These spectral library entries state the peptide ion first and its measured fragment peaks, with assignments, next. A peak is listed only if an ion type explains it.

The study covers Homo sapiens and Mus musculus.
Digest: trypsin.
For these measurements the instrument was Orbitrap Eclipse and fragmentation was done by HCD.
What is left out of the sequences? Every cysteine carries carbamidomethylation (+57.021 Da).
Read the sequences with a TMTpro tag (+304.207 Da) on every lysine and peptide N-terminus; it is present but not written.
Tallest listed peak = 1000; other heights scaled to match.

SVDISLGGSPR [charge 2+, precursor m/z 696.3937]
158.092: 114 [y_1-NH3],
175.119: 377 [y_1],
255.145: 648 [y_2-NH3],
272.171: 283 [y_2],
305.214: 372 [whole tag],
392.246: 197 [b_1],
606.342: 431 [b_3],
673.364: 112 [y_7],
719.426: 125 [b_4],
786.446: 1000 [y_8],
806.457: 184 [b_5]
Match probability: 99%

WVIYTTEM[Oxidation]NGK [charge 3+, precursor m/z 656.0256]
136.075: 531 [imm(Y)],
185.092: 118 [internal TT-H2O],
203.102: 43 [internal TT],
213.087: 51 [internal TE-H2O],
231.097: 45 [internal TE],
247.107: 50 [internal YT-H2O],
265.118: 38 [internal YT],
305.214: 249 [whole tag],
451.320: 419 [y_1],
463.299: 155 [a_1],
491.294: 534 [b_1],
508.341: 453 [y_2],
562.367: 86 [a_2],
590.362: 1000 [b_2],
605.358: 128 [y_3-NH3],
622.384: 272 [y_3],
675.451: 75 [a_3],
703.446: 864 [b_3],
705.421: 96 [y_4-CH4SO],
834.462: 42 [y_5-CH4SO],
838.514: 34 [a_4],
866.509: 170 [b_4],
935.511: 31 [y_6-CH4SO],
949.546: 72 [b_5-H2O],
967.556: 50 [b_5]
Match probability: 99%

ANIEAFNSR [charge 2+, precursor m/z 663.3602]
120.081: 298 [imm(F)],
158.092: 211 [y_1-NH3],
175.119: 676 [y_1],
245.125: 158 [y_2-NH3],
262.151: 164 [y_2],
305.215: 398 [whole tag],
348.257: 123 [a_1],
357.178: 124 [internal NIE],
359.168: 296 [y_3-NH3],
376.195: 155 [y_3],
376.252: 269 [b_1],
428.215: 129 [internal NIEA],
490.295: 570 [b_2],
523.263: 137 [y_4],
575.385: 189 [a_3],
577.274: 80 [y_5-NH3],
594.301: 1000 [y_5],
603.380: 388 [b_3],
723.344: 229 [y_6],
732.423: 500 [b_4],
803.460: 432 [b_5],
836.427: 151 [y_7],
933.445: 171 [y_8-NH3],
950.470: 206 [y_8]
Match probability: 99%